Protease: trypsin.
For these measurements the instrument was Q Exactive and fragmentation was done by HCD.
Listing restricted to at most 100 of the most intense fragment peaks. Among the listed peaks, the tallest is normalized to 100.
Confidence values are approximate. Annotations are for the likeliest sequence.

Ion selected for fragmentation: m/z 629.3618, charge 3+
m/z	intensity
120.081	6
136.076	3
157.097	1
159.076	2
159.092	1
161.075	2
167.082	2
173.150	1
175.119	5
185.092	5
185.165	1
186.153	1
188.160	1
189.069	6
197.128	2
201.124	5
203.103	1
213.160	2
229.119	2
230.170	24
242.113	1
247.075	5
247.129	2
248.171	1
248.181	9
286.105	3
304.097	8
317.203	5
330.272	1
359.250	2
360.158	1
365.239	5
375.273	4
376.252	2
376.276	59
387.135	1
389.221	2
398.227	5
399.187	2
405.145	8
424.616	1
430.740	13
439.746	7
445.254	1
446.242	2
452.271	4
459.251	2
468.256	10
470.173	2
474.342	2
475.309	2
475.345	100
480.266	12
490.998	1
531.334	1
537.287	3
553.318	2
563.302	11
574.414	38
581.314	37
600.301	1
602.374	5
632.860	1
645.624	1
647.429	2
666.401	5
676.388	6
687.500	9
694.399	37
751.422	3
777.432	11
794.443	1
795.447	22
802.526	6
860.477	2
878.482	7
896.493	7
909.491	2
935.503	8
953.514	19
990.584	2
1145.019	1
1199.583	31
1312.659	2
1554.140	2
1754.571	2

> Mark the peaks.
376.28  y1 +K[TMT6plex]
475.35  y2 +V
574.41  y3 +V
687.50  y4 +L
802.53  y5 +D
990.58  y7 +GM
317.20  b1 +[TMT6plex]-S
480.27  b2 +Y
581.31  b3 +T
694.40  b4 +L
795.45  b5 +T
896.49  b6 +T
953.51  b7 +G
1199.58  b9 +MD
1312.66  b10 +L
359.25  y1-NH3
563.30  b3-H2O
676.39  b4-H2O
777.43  b5-H2O
878.48  b6-H2O
935.50  b7-H2O
452.27  a2
553.32  a3
666.40  a4
159.08  internal-TG
161.08  internal-GM-CO
185.09  internal-TT-H2O
185.17  internal-LV-CO
189.07  internal-GM
201.12  internal-DL-CO
203.10  internal-TT
213.16  internal-LV
229.12  internal-DL
247.08  internal-MD
304.10  internal-GMD
360.16  internal-MDL
405.15  internal-TGMD
136.08  immonium Y
230.17  tag ion

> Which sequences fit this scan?
* [TMT6plex]-SYTLTTGMDLVVK[TMT6plex] - 99%